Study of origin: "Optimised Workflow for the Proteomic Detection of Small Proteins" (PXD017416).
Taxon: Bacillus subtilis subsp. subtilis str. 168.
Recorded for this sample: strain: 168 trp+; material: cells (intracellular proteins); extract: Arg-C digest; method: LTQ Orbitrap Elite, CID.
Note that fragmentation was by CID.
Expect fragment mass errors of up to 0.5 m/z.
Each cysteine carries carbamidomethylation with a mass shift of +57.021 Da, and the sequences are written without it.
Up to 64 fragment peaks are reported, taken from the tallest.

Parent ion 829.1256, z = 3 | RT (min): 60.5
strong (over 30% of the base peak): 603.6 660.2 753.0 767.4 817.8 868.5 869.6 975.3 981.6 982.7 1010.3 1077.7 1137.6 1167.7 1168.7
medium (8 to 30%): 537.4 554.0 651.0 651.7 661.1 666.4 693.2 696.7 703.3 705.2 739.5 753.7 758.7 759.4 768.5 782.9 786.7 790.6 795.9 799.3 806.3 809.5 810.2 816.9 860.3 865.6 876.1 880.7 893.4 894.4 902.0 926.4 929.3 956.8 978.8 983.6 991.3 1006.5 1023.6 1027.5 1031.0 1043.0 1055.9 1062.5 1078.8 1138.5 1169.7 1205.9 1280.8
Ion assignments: y5 (537.4), y6 +E (666.4), y7 +T (767.4), y8 +T (868.5), y9 +L (981.6), y10 +W (1167.7), y11 +I (1280.8), y12^2+ +K (705.2), y21^2+ (1137.6), b11 (1077.7), b12 +K (1205.9), b12^2+ (603.6), b13^2+ +I (660.2), b14^2+ +W (753.0), b15^2+ +L (809.5), b16^2+ +T (860.3), a9 (865.6), y17^2+ or b18^2+ (975.3), y7 isotope (768.5), y8 isotope (869.6), y9 isotope (982.7), b11 isotope (1078.8), y10 isotope (1168.7)
Assignment: VIGPGLAREIAKIWLTTEFTGGR (0.99)
Calculated monoisotopic mass: 2484.3853 Da | Mass error: -12.2 ppm | Bond coverage: 9 of 22